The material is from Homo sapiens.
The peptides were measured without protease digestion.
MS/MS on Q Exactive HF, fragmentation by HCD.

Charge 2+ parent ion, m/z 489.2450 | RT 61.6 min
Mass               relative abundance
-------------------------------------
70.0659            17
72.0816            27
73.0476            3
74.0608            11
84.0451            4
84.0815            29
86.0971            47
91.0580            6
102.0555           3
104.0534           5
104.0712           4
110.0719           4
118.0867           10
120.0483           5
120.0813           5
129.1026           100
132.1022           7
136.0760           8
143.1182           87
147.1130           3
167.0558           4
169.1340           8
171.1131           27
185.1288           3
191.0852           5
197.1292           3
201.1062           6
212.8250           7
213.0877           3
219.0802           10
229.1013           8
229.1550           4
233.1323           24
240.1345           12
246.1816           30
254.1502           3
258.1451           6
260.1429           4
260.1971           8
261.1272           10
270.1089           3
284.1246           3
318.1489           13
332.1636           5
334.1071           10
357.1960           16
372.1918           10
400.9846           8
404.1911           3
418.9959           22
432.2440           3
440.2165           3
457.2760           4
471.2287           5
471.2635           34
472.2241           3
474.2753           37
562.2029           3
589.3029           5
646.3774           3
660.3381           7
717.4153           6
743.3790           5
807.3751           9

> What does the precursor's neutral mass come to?
It comes to 976.475 Da, via (m/z − 1.00728) × 2.

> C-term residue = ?
Residue: valine (V).

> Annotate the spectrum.
y1 +V 118.0867
y2 +K 246.1816
y4 +PM 474.2753
y5 +D 589.3029
y6 +A 660.3381
y7 +M(ox) 807.3751
y7++ 404.1911
b2 +GL 171.1131
b3 +M(ox) 318.1489
y2-NH3 229.1550
y7-CH4SO 743.3790
y7-CH4SO++ 372.1918
b3-CH4SO 254.1502
b5-CH4SO 440.2165
a2 143.1182
internal-M(ox)A-CO 191.0852
internal-PM-CO 201.1062
internal-DP 213.0877
internal-M(ox)A 219.0802
internal-PM 229.1013
internal-LM(ox)-CO 233.1323
internal-MK 260.1429
internal-LM(ox) 261.1272
internal-ADP 284.1246
internal-LM(ox)A 332.1636
internal-M(ox)AD 334.1071
internal-PMK 357.1960
internal-DPMK 472.2241
immonium P 70.0659
immonium V 72.0816
immonium K-NH3 84.0815
immonium L/I 86.0971
immonium M 104.0534

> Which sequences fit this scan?
GLM(ox)ADPMKV [very strong]

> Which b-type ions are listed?
b2 and b3.

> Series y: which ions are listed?
y1, y2, y4, y5, y6 and y7.